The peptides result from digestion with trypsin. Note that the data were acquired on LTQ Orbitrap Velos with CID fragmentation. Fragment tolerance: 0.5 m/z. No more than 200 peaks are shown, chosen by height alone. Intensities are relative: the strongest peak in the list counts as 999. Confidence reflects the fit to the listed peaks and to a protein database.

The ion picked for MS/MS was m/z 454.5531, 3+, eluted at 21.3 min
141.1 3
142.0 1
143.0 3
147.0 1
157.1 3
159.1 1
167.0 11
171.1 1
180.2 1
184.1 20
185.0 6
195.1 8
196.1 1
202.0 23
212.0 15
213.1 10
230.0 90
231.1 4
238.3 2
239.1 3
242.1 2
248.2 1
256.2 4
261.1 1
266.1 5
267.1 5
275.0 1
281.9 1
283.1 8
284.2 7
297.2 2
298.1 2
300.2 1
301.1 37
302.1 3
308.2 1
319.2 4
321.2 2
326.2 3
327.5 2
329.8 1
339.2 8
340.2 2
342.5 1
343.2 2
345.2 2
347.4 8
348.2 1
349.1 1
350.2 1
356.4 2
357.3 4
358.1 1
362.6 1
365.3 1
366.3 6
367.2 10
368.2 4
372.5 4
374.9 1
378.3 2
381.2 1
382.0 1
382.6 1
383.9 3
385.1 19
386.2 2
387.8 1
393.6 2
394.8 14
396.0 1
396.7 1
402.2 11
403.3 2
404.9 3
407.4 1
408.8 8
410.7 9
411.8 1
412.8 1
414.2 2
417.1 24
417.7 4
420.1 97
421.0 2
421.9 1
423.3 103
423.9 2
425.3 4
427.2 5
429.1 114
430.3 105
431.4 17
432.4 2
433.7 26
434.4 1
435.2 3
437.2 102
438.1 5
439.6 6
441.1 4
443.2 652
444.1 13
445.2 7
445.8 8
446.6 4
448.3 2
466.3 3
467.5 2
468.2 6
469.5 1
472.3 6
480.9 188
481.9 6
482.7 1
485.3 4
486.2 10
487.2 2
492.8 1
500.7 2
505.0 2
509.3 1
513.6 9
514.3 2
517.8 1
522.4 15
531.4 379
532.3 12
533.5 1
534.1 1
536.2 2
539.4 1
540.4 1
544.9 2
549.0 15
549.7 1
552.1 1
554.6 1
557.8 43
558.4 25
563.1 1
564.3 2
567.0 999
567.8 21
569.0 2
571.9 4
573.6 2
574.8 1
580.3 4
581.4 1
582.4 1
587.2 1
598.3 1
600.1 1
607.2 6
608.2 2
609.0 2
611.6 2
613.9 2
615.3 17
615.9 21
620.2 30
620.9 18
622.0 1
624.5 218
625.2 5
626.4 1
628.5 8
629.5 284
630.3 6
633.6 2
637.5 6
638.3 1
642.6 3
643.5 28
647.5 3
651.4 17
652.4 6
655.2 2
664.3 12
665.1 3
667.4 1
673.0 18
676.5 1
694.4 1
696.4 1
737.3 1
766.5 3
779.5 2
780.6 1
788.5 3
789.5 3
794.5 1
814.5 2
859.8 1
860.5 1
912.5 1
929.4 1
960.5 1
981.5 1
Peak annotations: 202.0 (a2); 230.0 (b2); 301.1 (b3); 480.9 (y9(2+)); 531.4 (y10(2+)); 567.0 (y11(2+)); 624.5 (y12(2+))
Candidate: NDATTAHANFATK (near certain)
Molecular formula: C57H88N18O21
Calculated monoisotopic mass: 1360.6371 Da
Precursor error: +0.2 ppm
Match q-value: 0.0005
Order taken from the database: T5-K13